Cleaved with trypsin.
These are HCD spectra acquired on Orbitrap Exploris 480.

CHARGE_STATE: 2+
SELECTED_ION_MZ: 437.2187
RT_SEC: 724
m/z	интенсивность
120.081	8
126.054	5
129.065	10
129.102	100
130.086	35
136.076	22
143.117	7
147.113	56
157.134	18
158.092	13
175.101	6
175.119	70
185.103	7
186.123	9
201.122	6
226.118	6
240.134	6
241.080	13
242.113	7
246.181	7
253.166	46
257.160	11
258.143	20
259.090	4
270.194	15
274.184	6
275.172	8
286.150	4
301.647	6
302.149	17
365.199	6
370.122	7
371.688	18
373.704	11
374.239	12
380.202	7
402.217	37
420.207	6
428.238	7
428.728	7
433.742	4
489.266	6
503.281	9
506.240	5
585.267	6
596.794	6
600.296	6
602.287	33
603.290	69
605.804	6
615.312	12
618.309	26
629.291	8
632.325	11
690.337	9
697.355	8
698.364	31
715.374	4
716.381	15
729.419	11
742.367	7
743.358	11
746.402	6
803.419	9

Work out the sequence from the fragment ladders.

For the precursor at m/z 437.2187 in charge state 2+, the neutral mass is 872.423 Da.

y series, C-terminal residue first, counted from water plus a proton (19.018):
y1 147.113: +128.095 = K
y2 275.172: +128.059 = Q
y3 374.239: +99.067 = V
y4 503.281: +129.042 = E
y5 632.325: +129.044 = E
End of the y ladder to MH+: 241.11 = a stretch that the mass alone does not identify

Putting the steps together: (241.11 Da)EEVQK. This is not a full sequence.

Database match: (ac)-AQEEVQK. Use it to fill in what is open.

(ac)-AQ accounts for the 241.11 gap (calc. 241.106).
Its calculated mass is 872.424 Da, and the precursor gives 872.423.

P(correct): 99%
Fragment assignments:
y1-18: 129.102
y1: 147.113
y1-17: 130.086
y2-17: 258.143
y6-18(2+): 371.688
y3: 374.239
y2-18: 257.160
y6-17: 743.358
y5: 632.325
y4: 503.281
y2: 275.172
y6-18: 742.367
b2: 242.113